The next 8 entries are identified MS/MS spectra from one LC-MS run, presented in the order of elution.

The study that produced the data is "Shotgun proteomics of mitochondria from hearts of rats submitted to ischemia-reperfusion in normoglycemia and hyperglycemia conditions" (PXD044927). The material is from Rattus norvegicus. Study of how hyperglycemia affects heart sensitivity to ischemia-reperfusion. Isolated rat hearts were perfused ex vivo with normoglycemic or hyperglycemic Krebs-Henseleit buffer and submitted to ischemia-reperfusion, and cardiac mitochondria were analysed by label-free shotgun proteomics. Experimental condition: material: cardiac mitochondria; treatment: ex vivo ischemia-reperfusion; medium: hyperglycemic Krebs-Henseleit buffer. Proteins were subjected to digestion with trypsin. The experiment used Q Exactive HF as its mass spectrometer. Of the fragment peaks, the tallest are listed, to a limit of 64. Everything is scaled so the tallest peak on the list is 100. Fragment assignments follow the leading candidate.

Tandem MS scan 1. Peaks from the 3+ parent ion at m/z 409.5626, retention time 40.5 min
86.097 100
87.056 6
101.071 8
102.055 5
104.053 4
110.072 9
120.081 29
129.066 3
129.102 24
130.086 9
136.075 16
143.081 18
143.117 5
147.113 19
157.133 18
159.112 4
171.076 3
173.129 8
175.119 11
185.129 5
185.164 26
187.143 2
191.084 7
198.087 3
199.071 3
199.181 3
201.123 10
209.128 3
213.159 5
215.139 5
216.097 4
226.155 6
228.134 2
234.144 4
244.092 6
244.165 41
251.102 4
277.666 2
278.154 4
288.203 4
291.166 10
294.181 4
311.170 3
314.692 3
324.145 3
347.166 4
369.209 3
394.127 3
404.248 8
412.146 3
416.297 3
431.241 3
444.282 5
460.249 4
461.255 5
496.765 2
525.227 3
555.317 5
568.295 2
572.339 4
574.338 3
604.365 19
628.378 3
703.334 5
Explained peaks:
86.097 immonium L/I
87.056 immonium N
101.071 immonium Q
102.055 immonium E
129.102 y1-H2O
130.086 y1-NH3
147.113 y1
157.133 a2
185.129 b2
226.155 y2-H2O
228.134 internal-GGL
244.092 internal-EGG
244.165 y2
277.666 y5-H2O++
444.282 y4
525.227 b6-NH3
555.317 y5-NH3
572.339 y5
Putative IDs: {"ALNEGGLQSIPK": 0.90}
Share of listed intensity explained: 48%
Observed mass: 1225.666 Da

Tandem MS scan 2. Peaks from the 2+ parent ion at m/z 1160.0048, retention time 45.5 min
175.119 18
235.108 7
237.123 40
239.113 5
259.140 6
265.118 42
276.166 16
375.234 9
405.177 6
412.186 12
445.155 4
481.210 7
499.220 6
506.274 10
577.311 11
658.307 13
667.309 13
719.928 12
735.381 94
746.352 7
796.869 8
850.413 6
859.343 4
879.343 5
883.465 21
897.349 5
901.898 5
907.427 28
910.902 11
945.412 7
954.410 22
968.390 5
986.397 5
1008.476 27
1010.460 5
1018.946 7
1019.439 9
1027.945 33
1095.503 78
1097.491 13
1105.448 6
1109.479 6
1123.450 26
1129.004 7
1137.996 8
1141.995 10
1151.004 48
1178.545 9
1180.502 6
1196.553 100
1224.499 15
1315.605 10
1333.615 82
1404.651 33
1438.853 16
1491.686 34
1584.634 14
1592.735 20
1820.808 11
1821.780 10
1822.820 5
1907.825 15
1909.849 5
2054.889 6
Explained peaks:
175.119 y1
235.108 internal-FS
237.123 a2
239.113 internal-HT
259.140 y2-NH3
265.118 b2
276.166 y2
375.234 y3
412.186 b3
481.210 b4-H2O
499.220 b4
506.274 y4
577.311 y5
658.307 y13-H2O++
667.309 y13++
735.381 y7
746.352 y15++
796.869 y16++
850.413 y8
897.349 b7-H2O
901.898 y17-H2O++
907.427 y9
910.902 y17++
945.412 y18-H2O++
954.410 y18++
968.390 b8-H2O
986.397 b8
1008.476 y10
1018.946 y19-H2O++
1019.439 y19-NH3++
1027.945 y19++
1095.503 y11
1105.448 b9-H2O
1109.479 y20++
1123.450 b9
1151.004 p-H2O++
1178.545 y12-H2O
1196.553 y12
1224.499 b10
1315.605 y13-H2O
1333.615 y13
1404.651 y14
1491.686 y15
1584.634 b14
1592.735 y16
1820.808 y17
1907.825 y18
2054.889 y19
Putative IDs: {"TYFSC(+125.05)TSAHTSTGDGTAMVTR": 0.99}
Share of listed intensity explained: 88%
Observed mass: 2317.995 Da

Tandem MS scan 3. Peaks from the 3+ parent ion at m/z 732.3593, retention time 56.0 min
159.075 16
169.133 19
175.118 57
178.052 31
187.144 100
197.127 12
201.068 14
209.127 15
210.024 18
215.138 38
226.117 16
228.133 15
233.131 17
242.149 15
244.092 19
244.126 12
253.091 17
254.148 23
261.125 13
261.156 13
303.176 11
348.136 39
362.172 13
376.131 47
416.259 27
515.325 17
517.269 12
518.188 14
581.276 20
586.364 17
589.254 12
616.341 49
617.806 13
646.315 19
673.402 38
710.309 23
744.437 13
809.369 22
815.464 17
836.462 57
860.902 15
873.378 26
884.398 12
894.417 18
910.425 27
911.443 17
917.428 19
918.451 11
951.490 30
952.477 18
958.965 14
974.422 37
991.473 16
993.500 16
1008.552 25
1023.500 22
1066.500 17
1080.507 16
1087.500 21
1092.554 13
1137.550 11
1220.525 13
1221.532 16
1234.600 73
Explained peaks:
175.118 y1
187.144 a2
197.127 b2-H2O
215.138 b2
303.176 y2
362.172 b3
416.259 y3
515.325 y4
586.364 y5
617.806 y11++
673.402 y6
836.462 y7
860.902 y15++
951.490 y8
1066.500 y9
1137.550 y10
1234.600 y11
Putative IDs: {"TLM(+15.99)LNEDKPADDYSAVLQR": 0.99}
Share of listed intensity explained: 37%
Observed mass: 2194.056 Da
Likely co-fragmented peptide: FC(+125.05)LTYEASM(+15.99)TR [z=2] - b2 376.131, y6 710.309, y7 873.378, y8 974.422, y9 1087.500

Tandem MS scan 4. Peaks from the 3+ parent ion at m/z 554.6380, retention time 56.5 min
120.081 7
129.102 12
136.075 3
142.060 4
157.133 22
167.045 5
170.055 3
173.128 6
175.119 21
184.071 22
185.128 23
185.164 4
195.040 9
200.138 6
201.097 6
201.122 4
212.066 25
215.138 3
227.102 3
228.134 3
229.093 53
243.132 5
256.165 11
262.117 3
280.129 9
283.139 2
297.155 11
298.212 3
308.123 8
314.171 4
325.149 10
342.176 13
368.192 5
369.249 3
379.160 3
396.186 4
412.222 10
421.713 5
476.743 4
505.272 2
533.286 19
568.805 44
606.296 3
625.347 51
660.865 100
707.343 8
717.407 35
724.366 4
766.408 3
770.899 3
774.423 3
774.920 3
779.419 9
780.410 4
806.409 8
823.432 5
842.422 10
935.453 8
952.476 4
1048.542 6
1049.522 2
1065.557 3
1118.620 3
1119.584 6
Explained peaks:
136.075 immonium Y
157.133 internal-IA-CO
173.128 internal-VT-CO
175.119 y1
185.128 internal-IA
200.138 internal-NI-CO
201.097 a2
201.122 internal-VT
212.066 b2-NH3
215.138 internal-LE-CO
228.134 internal-NI
229.093 b2
243.132 internal-LE
256.165 internal-ALA
298.212 internal-IAL
314.171 internal-ALE
325.149 b3-NH3
342.176 b3
369.249 internal-IALA
396.186 b4-NH3
412.222 y6++
476.743 y7++
533.286 y8++
568.805 y9++
606.296 y4-NH3
625.347 y10++
660.865 y11++
707.343 y5-NH3
717.407 y12++
724.366 y5
774.423 y13++
774.920 y13++ iso1
806.409 y6-NH3
823.432 y6
935.453 y7-NH3
952.476 y7
1048.542 y8-NH3
1065.557 y8
1119.584 y9-NH3
Putative IDs: {"NNIALALEVTYRER": 0.99}
Share of listed intensity explained: 79%
Observed mass: 1660.892 Da

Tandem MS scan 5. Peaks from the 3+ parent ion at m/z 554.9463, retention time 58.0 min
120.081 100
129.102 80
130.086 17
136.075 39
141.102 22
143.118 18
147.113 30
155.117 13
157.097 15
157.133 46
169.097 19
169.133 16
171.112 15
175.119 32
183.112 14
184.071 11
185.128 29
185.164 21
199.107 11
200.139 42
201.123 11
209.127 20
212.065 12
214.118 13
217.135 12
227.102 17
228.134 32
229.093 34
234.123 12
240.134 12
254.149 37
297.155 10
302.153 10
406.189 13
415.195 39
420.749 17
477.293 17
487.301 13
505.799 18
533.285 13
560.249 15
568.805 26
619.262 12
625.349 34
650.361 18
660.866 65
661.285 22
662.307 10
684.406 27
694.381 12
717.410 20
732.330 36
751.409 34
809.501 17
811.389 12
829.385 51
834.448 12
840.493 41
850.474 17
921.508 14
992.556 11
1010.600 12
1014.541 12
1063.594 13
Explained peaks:
120.081 immonium F
129.102 y1-H2O
130.086 y1-NH3
147.113 y1
406.189 y7-H2O++
415.195 y7++
560.249 y4
661.285 y5
732.330 y6
829.385 y7
834.448 b7
Putative IDs: {"MKLNISFPATGC(+125.05)QK": 0.90}
Share of listed intensity explained: 28%
Observed mass: 1661.817 Da

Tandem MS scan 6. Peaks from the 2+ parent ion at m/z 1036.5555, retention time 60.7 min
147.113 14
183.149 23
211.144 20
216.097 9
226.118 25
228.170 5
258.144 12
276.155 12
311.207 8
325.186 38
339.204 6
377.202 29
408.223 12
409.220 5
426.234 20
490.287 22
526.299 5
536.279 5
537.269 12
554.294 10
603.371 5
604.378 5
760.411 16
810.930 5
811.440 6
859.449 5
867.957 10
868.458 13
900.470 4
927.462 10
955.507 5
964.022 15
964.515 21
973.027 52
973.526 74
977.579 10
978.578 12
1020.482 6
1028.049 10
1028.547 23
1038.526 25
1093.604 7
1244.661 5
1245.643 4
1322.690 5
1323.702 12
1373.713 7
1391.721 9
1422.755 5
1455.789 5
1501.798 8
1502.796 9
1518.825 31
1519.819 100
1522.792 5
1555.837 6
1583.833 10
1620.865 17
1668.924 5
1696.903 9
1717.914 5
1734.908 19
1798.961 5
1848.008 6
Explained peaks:
147.113 y1
226.118 b3
258.144 y2-H2O
276.155 y2
311.207 a4
325.186 internal-PLN
339.204 b4
377.202 y3
426.234 internal-PLNT
490.287 y4
526.299 a6
536.279 b6-H2O
537.269 b6-NH3
554.294 b6
603.371 y5
964.022 y17-NH3++
964.515 y17-NH3++ iso1
977.579 y8
978.578 y8 iso1
1028.049 p-NH3++
1028.547 p-NH3++ iso1
1322.690 y11
1501.798 y13-NH3
1502.796 y13-NH3 iso1
1518.825 y13
Putative IDs: {"GAPLNTPVTEDRFAILTEK": 0.99}
Share of listed intensity explained: 40%
Observed mass: 2071.096 Da

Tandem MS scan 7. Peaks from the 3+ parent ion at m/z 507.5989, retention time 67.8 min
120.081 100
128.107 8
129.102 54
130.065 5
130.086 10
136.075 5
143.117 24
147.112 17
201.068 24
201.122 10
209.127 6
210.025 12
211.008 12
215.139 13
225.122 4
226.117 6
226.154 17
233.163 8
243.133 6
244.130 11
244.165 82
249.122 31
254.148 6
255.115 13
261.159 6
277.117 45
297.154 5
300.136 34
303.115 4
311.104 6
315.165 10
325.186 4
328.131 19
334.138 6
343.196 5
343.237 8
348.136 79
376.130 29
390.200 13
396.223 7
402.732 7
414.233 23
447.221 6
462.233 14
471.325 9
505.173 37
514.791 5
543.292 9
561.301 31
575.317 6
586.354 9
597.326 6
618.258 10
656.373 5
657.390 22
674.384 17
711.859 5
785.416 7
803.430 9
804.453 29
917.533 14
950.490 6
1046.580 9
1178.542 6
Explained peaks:
120.081 immonium F
129.102 y1-H2O
130.086 y1-NH3
147.112 y1
226.154 y2-H2O
244.165 y2
300.136 a2
315.165 internal-ADK
328.131 b2
334.138 internal-FAD
343.196 internal-DKV
343.237 y3
390.200 internal-FEL
402.732 y7++
414.233 internal-ADKV
447.221 internal-LFAD
462.233 internal-FADK
471.325 y4
505.173 internal-C(+125.05)FE
514.791 y9-H2O++
586.354 y5
597.326 y10++
618.258 internal-C(+125.05)FEL
657.390 y6
804.453 y7
917.533 y8
1046.580 y9
1178.542 b9
Putative IDs: {"VC(+125.05)FELFADKVPK": 0.99}
Share of listed intensity explained: 54%
Observed mass: 1519.775 Da

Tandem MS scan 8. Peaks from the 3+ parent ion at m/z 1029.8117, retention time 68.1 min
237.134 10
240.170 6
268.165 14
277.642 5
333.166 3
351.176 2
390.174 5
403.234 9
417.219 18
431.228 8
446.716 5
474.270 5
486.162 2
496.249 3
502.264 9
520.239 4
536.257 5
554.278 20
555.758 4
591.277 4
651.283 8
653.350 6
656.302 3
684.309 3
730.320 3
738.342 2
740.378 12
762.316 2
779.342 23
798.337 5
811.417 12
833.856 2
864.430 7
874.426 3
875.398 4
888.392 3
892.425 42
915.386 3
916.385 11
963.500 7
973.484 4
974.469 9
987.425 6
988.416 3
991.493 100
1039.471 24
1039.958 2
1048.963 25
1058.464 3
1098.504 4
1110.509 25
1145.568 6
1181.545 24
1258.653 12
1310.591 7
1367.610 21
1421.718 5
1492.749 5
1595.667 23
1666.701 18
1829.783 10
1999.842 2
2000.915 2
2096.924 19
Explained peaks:
237.134 b2
268.165 internal-PGL
277.642 y5++
333.166 b3-H2O
351.176 b3
390.174 b7++
417.219 y4
431.228 internal-PGLY
446.716 b8++
486.162 internal-AC(+125.05)GE
496.249 b9++
502.264 internal-PGLYA
520.239 y9++
536.257 b5
554.278 y5
555.758 y10++
591.277 y11++
651.283 b6
653.350 y6
684.309 y13++
730.320 internal-PGLYAC(+125.05)
740.378 y7
762.316 b7-NH3
779.342 b7
798.337 y14++
811.417 y8
833.856 y15++
864.430 a8
875.398 b8-NH3
892.425 b8
915.386 y16++
963.500 a9
973.484 b9-H2O
974.469 b9-NH3
991.493 b9
1039.471 y9
1039.958 y19-H2O++
1048.963 y19++
1098.504 y20++
1110.509 y10
1145.568 b11
1181.545 y11
1258.653 b12
1310.591 y12
1367.610 y13
1421.718 b13
1492.749 b14
1595.667 y14
1666.701 y15
2096.924 y19
Putative IDs: {"HVNGQDQIVPGLYAC(+125.05)GEAAC(+125.05)ASVHGANR": 0.99}
Share of listed intensity explained: 90%
Observed mass: 3086.413 Da